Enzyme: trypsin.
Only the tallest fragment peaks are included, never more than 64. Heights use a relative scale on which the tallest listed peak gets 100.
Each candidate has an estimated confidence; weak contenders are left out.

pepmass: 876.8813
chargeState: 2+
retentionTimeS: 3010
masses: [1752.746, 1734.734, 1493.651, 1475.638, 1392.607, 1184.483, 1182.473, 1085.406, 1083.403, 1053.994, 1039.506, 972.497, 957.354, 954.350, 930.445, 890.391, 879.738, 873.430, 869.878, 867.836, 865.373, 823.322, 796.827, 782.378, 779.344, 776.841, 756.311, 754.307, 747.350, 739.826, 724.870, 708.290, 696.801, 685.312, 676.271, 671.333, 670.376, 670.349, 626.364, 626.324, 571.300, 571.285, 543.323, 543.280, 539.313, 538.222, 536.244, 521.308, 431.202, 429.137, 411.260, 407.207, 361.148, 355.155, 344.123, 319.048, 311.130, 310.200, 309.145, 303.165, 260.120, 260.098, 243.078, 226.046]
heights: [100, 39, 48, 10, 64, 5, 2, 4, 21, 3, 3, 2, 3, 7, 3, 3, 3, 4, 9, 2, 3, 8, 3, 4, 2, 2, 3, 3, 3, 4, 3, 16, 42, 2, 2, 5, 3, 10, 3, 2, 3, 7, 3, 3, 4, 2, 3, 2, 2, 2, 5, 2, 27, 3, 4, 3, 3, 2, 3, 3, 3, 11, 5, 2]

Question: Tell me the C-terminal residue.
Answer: R (arginine).

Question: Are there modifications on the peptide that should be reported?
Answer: No, none.

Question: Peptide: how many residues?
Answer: Number of residues: 15.

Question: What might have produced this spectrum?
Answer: MQTPLVEMDGDEMTR [0.99]

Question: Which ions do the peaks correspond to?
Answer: b2-NH3 = 243.078; b3-NH3 = 344.123; b3 = 361.148; y3 = 407.207; internal TPLV = 411.260; y4 = 536.244; b5 = 571.285; b6 = 670.349; internal PLVEMD = 685.312; y12++ = 696.801; y6 = 708.290; b7-NH3 = 782.378; y7 = 823.322; b8 = 930.445; y8 = 954.350; y9 = 1083.403; y10 = 1182.473; y12 = 1392.607; y13-H2O = 1475.638; y13 = 1493.651; precursor = 1752.746

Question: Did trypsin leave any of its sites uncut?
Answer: It has none.

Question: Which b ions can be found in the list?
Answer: b3, b5, b6 and b8.

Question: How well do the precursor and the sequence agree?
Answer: The mass error is -2.7 ppm, as the calculated m/z is 876.8837.

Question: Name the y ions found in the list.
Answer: y3, y4, y6, y7, y8, y9, y10, y12 and y13.